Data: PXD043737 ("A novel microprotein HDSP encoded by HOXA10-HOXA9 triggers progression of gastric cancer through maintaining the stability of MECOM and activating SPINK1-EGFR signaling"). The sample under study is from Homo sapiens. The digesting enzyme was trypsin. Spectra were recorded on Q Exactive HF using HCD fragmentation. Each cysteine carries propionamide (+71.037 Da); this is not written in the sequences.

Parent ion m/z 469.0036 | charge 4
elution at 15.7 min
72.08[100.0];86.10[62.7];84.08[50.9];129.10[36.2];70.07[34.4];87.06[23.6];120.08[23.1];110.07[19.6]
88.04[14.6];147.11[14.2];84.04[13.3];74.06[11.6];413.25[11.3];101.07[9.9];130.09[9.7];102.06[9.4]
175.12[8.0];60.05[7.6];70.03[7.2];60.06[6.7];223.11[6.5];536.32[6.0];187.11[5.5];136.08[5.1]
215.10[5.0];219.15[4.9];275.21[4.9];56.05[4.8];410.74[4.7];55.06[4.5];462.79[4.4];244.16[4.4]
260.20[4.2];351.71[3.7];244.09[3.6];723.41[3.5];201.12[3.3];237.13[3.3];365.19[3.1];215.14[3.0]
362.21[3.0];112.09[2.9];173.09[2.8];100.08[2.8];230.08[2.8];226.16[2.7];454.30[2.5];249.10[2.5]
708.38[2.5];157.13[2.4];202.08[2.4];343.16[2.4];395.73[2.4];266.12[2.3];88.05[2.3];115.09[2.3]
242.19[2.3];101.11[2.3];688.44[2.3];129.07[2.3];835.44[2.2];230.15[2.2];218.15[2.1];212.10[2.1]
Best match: NDTKEDVFVHQTAIKK 0.90
Elemental formula: C82H133N23O27
Cleavages seen: 7 of 15
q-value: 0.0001
Residues the ladder does not order: N1-D2, T3-V7, Q11-I14
Assignments:
72.08 Imm-V
74.06 y1++
84.04 Imm-E-H2O
84.08 Imm-K-NH3
86.10 Imm-L/I
87.06 a1+
88.04 Imm-D
101.07 Imm-Q
101.11 Imm-K
102.06 Imm-E
110.07 Imm-H
120.08 Imm-F
129.10 y1-H2O+
130.09 y1-NH3+
147.11 y1+
173.09 int. TA
187.11 int. DV-CO
202.08 a2+
215.10 int. DV
230.08 b2+
230.15 y6+++
237.13 int. VH
242.19 int. IK
266.12 int. HQ
275.21 y2+
413.25 y7++
462.79 y8++
536.32 y9++
688.44 y6+